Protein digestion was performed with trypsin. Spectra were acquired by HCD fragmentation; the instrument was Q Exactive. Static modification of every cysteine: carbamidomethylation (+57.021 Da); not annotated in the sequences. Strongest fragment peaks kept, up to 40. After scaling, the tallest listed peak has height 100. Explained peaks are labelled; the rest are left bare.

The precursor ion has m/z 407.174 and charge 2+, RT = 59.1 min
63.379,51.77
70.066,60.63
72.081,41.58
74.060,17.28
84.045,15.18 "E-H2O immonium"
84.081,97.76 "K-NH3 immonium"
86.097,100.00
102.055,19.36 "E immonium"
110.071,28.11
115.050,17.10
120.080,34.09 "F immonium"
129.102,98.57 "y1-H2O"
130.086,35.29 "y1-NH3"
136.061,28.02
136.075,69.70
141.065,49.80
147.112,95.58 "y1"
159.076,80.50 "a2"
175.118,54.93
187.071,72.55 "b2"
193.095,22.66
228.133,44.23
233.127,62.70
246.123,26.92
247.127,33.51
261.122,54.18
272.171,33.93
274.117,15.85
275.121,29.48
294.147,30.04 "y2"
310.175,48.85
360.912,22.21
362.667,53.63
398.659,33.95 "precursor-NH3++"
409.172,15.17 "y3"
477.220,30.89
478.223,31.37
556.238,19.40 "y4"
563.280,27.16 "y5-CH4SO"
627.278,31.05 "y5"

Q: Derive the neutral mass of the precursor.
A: 812.333 Da, found by subtracting 1.00728 from the m/z and multiplying the difference by 2.

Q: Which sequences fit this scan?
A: GEAFDM(+15.99)K
Confidence: firm